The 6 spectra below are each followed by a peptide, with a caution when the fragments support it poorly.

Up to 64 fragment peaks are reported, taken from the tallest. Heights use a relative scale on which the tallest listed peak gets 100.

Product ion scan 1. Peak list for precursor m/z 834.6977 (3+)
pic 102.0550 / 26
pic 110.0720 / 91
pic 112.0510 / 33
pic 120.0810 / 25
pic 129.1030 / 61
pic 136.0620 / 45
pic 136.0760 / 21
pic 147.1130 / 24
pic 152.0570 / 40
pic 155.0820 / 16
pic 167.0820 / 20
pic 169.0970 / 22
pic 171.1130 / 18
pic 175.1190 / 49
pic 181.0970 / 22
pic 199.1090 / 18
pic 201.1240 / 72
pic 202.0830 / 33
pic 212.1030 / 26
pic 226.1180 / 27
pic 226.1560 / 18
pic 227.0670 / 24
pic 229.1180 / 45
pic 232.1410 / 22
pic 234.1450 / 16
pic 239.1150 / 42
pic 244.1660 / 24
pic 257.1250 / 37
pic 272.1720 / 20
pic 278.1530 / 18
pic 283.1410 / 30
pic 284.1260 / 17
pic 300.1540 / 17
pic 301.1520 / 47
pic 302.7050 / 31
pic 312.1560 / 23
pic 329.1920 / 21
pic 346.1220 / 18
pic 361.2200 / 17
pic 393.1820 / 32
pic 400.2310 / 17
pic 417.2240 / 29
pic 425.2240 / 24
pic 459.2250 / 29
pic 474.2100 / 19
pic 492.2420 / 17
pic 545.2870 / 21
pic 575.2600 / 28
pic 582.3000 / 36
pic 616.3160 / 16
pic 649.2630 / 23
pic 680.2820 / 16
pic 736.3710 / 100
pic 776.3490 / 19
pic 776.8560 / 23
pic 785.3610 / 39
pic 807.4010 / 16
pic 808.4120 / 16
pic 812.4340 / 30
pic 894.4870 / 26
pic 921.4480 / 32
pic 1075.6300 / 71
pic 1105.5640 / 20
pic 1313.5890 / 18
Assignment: NSVLSNYSS(+79.97)PST(+79.97)PNPAHLDVSR, 0.20 / NSVLSNYS(+79.97)S(+79.97)PSTPNPAHLDVSR, 0.10 / NSVLSNYSSPS(+79.97)T(+79.97)PNPAHLDVSR, 0.10 / NSVLSNYSS(+79.97)PS(+79.97)TPNPAHLDVSR, 0.10
Measured neutral mass: 2501.071 Da
Ions assigned (first sequence):
m/z 110.0720: H immonium
m/z 136.0760: Y immonium
m/z 175.1190: y1
m/z 202.0830: b2
m/z 283.1410: b3-H2O
m/z 284.1260: b3-NH3
m/z 301.1520: b3
m/z 361.2200: y3
m/z 459.2250: y4-NH3
m/z 894.4870: y8
m/z 1105.5640: y10

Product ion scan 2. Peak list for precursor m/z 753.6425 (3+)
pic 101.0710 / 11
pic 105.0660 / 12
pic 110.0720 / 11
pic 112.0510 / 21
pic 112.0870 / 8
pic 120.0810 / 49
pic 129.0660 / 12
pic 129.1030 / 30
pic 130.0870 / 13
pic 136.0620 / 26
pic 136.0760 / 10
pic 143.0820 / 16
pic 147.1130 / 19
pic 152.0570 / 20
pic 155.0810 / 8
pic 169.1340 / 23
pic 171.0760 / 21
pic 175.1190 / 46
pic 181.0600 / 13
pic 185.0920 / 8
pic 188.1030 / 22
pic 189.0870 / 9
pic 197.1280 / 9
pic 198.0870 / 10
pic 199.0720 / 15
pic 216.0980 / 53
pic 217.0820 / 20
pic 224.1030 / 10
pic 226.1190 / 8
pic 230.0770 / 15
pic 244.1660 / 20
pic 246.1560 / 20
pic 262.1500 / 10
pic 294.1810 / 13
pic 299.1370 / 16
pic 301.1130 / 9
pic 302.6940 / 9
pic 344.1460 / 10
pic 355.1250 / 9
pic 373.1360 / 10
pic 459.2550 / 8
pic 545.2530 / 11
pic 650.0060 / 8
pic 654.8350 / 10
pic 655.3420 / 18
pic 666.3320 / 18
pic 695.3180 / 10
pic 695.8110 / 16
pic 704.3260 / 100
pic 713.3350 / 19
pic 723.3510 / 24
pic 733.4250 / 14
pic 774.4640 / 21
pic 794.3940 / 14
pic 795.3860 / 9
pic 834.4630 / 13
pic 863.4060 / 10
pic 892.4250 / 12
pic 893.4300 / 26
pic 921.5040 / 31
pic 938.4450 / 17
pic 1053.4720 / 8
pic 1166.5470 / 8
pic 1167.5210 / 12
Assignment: NTTDQGMFVNDGSAGPS(+79.97)THSR, 0.50 / NTTDQGMFVNDGSAGPST(+79.97)HSR, 0.40
Measured neutral mass: 2257.906 Da
Ions assigned (first sequence):
m/z 101.0710: Q immonium
m/z 110.0720: H immonium
m/z 112.0870: R-NH3 immonium
m/z 120.0810: F immonium
m/z 175.1190: y1
m/z 188.1030: a2
m/z 198.0870: b2-H2O
m/z 199.0720: b2-NH3
m/z 216.0980: b2
m/z 226.1190: internal AGP
m/z 262.1500: y2
m/z 299.1370: b3-H2O
m/z 301.1130: internal DQG
m/z 666.3320: y6-H3PO4
m/z 723.3510: y7-H3PO4
m/z 794.3940: y8-H3PO4
m/z 938.4450: y10-H3PO4
m/z 1053.4720: y11-H3PO4
m/z 1167.5210: y12-H3PO4

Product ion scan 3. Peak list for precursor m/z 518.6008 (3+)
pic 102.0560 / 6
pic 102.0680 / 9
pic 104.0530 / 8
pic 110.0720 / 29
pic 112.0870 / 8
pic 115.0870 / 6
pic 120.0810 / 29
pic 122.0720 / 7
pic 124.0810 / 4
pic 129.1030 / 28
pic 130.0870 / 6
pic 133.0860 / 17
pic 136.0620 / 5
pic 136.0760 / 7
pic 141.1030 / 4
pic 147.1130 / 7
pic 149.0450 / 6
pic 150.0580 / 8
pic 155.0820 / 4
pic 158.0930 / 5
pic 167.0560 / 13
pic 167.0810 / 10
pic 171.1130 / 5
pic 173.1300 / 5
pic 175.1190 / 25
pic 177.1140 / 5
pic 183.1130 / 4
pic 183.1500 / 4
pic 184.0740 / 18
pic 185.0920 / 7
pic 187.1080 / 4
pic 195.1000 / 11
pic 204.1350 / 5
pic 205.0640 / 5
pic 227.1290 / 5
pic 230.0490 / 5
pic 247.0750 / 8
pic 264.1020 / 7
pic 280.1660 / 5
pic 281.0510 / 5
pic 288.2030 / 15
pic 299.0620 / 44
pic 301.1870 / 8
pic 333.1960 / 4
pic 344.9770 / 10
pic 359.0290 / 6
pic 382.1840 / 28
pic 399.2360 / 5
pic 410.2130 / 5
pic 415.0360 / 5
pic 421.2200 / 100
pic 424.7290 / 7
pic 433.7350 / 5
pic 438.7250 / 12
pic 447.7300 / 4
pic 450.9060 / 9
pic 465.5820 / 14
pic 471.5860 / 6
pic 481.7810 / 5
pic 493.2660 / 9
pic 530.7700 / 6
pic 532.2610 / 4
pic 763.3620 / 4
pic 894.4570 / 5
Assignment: RRSSIT(+79.97)IPSLVNM, 0.30 / RRSS(+79.97)ITIPSLVNM, 0.25 / RRS(+79.97)SITIPSLVNM, 0.25 / RRSSITIPS(+79.97)LVNM, 0.10
Measured neutral mass: 1552.781 Da
Ions assigned (first sequence):
m/z 104.0530: M immonium
m/z 112.0870: R-NH3 immonium
m/z 150.0580: y1
m/z 247.0750: y2-NH3
m/z 264.1020: y2
m/z 382.1840: b6-H2O++
m/z 438.7250: b7-H2O++
m/z 447.7300: b7++
m/z 530.7700: b9-H2O++
m/z 763.3620: b6-H2O
m/z 894.4570: b7

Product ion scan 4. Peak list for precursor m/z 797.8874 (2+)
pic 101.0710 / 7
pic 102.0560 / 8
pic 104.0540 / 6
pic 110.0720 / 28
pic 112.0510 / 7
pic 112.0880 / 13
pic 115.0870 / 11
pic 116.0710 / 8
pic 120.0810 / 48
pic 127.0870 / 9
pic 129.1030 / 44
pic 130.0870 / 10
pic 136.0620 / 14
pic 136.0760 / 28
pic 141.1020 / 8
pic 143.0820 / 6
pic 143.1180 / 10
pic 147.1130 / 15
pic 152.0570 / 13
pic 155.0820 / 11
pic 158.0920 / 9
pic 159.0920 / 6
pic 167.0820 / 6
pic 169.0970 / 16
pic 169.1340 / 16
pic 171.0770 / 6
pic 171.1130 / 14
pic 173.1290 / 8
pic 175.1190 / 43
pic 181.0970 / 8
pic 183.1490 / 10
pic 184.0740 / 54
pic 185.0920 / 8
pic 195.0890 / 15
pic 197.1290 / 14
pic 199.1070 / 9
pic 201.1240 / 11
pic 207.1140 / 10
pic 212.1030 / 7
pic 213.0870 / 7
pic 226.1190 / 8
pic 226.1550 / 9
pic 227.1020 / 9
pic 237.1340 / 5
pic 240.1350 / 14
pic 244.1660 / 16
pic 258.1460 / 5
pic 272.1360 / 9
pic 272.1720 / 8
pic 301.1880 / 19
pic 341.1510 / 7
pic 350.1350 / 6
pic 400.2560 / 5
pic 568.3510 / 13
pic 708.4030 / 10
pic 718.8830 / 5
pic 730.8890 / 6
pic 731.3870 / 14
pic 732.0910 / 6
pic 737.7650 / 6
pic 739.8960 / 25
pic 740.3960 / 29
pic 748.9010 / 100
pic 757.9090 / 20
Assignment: GHSSRLS(+79.97)TTGSVLGR, 0.15 / GHS(+79.97)SRLSTTGSVLGR, 0.10 / GHSS(+79.97)RLSTTGSVLGR, 0.10 / GHSSRLSTTGS(+79.97)VLGR, 0.10
Measured neutral mass: 1593.760 Da
Ions assigned (first sequence):
m/z 110.0720: H immonium
m/z 112.0880: R-NH3 immonium
m/z 158.0920: y1-NH3
m/z 175.1190: y1
m/z 195.0890: b2
m/z 748.9010: precursor-H3PO4++

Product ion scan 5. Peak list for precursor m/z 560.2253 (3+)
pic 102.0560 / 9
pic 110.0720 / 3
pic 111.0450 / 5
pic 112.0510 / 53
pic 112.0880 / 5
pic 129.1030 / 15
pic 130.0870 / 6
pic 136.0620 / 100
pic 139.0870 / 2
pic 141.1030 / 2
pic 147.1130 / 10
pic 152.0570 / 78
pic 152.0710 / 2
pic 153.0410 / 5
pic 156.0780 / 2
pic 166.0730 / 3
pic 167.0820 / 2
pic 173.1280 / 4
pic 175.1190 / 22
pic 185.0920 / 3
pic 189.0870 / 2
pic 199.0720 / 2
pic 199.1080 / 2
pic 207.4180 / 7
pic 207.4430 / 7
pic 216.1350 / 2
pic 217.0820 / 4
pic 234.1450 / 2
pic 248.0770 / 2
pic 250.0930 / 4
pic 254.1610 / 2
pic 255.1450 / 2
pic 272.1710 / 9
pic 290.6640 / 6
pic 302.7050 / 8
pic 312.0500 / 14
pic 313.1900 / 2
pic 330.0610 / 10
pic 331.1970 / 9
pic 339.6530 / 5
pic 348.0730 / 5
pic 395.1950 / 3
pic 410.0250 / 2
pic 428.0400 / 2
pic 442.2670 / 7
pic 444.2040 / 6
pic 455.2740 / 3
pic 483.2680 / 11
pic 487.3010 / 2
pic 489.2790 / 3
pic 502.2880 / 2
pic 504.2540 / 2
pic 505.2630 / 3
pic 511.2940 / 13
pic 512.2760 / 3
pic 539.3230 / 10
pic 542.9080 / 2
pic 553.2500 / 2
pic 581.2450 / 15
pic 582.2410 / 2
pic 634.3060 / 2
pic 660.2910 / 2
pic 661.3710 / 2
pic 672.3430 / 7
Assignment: RSSMSEAS(+79.97)EESSPSK, 0.65 / RSS(+79.97)MSEASEESSPSK, 0.10 / RS(+79.97)SMSEASEESSPSK, 0.05 / RSSMS(+79.97)EASEESSPSK, 0.05
Measured neutral mass: 1677.654 Da
Ions assigned (first sequence):
m/z 102.0560: E immonium
m/z 112.0880: R-NH3 immonium
m/z 129.1030: y1-H2O
m/z 130.0870: y1-NH3
m/z 147.1130: y1
m/z 216.1350: y2-H2O
m/z 234.1450: y2
m/z 313.1900: y3-H2O
m/z 331.1970: y3
m/z 444.2040: b4-H2O
m/z 505.2630: y5
m/z 582.2410: b11-H3PO4++
m/z 634.3060: y6

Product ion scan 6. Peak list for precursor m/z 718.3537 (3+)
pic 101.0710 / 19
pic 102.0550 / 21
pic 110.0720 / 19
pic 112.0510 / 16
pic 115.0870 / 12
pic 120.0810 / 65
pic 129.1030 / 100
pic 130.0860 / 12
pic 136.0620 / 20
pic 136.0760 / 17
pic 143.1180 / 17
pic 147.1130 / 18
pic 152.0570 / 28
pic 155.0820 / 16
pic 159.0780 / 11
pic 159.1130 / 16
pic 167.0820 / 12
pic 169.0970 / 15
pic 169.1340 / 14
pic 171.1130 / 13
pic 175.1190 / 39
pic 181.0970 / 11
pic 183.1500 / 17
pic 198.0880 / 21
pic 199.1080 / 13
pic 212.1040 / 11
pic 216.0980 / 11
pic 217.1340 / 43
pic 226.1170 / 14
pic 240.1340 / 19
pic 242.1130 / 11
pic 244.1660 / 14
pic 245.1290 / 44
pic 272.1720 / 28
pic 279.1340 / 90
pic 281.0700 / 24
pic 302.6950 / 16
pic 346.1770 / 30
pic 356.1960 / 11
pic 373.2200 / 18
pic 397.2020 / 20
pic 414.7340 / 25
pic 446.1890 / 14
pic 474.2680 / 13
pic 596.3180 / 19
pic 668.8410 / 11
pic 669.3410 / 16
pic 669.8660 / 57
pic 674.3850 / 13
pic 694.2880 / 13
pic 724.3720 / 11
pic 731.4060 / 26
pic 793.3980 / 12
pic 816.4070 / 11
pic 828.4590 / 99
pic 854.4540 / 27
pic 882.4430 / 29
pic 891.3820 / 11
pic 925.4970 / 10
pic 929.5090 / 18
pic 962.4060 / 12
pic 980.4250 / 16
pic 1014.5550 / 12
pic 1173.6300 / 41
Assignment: SRPS(+79.97)SVQSAPFTPGSLTPTR, 0.45 / S(+79.97)RPSSVQSAPFTPGSLTPTR, 0.25 / SRPSS(+79.97)VQSAPFTPGSLTPTR, 0.25
Measured neutral mass: 2152.039 Da
Ions assigned (first sequence):
m/z 101.0710: Q immonium
m/z 120.0810: F immonium
m/z 175.1190: y1
m/z 242.1130: internal PGS
m/z 346.1770: internal PFT
m/z 356.1960: y3-NH3
m/z 373.2200: y3
m/z 414.7340: y8++
m/z 446.1890: b8-H2O++
m/z 474.2680: y4
m/z 596.3180: b6-H3PO4
m/z 674.3850: y6
m/z 694.2880: b6
m/z 724.3720: b7-H3PO4
m/z 731.4060: y7
m/z 828.4590: y8
m/z 882.4430: b9-H3PO4
m/z 891.3820: b8-H2O
m/z 929.5090: y9
m/z 962.4060: b9-H2O
m/z 980.4250: b9
m/z 1173.6300: y11

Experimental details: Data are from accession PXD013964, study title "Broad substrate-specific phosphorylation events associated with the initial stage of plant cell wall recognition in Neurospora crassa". Sample organism: Neurospora crassa. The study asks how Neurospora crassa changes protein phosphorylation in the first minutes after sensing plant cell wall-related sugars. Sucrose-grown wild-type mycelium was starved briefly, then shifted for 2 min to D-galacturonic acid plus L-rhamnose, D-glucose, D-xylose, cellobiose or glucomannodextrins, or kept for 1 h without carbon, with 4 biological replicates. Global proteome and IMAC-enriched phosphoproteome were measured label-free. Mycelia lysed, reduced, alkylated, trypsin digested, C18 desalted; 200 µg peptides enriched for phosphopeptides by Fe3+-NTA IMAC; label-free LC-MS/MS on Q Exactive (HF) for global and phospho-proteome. Proteins were digested with trypsin.